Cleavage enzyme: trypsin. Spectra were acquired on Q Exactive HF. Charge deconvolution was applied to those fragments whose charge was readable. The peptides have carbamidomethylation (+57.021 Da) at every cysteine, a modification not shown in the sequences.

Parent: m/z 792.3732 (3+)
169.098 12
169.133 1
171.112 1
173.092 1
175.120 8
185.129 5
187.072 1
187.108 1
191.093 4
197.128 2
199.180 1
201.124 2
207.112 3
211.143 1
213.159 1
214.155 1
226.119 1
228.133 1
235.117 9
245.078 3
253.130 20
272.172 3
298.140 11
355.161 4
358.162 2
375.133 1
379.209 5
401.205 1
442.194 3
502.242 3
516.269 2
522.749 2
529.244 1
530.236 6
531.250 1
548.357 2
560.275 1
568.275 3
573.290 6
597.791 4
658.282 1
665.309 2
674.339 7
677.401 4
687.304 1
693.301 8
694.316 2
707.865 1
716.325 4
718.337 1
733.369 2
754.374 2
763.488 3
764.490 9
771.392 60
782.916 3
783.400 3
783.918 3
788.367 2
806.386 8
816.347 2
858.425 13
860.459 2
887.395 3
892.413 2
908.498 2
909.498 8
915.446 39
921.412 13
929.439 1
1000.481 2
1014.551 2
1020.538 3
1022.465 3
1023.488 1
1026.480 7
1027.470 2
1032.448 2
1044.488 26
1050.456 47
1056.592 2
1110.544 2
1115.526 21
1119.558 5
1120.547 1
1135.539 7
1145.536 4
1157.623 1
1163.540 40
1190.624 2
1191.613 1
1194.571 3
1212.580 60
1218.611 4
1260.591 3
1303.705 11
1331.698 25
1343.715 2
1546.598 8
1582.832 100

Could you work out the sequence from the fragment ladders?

The precursor sits at m/z 792.3732 with charge 3+, so the neutral mass is 2374.098 Da.

y ladder from the C-terminus, baseline water + proton = 19.018:
y1 175.120: +156.102 = R
y3 379.209: +204.089 = a gap consistent with F + G
y4 516.269: +137.060 = H
y5 573.290: +57.021 = G
y6 674.339: +101.049 = T
y7 771.392: +97.053 = P
y8 858.425: +87.033 = S
y9 915.446: +57.021 = G
y10 1044.488: +129.042 = E
y11 1115.526: +71.038 = A
y12 1212.580: +97.054 = P
Subtract the last y ion from the whole peptide (MH+): 1162.53 = residues left unassigned

b ladder (N-terminus first), start = proton (1.007):
b ion 530.236: +529.229 = residues left unassigned
b ion 693.301: +163.065 = Y
b ion 806.386: +113.085 = L/I
b ion 921.412: +115.026 = D
b ion 1050.456: +129.044 = E
b ion 1163.540: +113.084 = L/I
b ion 1260.591: +97.051 = P

These steps get as far as {529.229}YLDELPAEGSPTGH{204.089}R, leaving the gaps open. Leu and Ile weigh the same, so both are written L.

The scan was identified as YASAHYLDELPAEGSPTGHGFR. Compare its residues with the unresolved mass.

529.229 = YASAH (calculated 529.228)
204.089 = GF (calculated 204.090)
Its calculated mass is 2374.098 Da, and the precursor gives 2374.098.

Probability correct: 0.99
Assignments: 771.392 [y(7)], 1212.580 [y(12)], 1050.456 [b(9)], 1163.540 [b(10)], 915.446 [y(9)], 1044.488 [y(10)], 1115.526 [y(11)], 858.425 [y(8)], 921.412 [b(8)], 169.098 [internal PA], 298.140 [internal PAE], 806.386 [b(7)], 175.120 [y(1)], 693.301 [b(6)], 1135.539 [a(10)], 1026.480 [y(10)-18], 674.339 [y(6)], 530.236 [b(5)], 573.290 [y(5)], 379.209 [y(3)], 597.791 [y(12)-18^2], 1145.536 [b(10)-18], 355.161 [internal PAEG], 207.112 [a(2)], 502.242 [a(5)], 1194.571 [y(12)-18], 1022.465 [a(9)], 442.194 [internal PAEGS], 1260.591 [b(11)], 245.078 [internal DE], 516.269 [y(4)], 522.749 [y(10)^2], 358.162 [internal LDE], 1027.470 [b(20)^2], 788.367 [b(7)-18], 665.309 [a(6)], 1032.448 [b(9)-18], 529.244 [internal HYLD], 187.072 [internal EG], 211.143 [internal LP]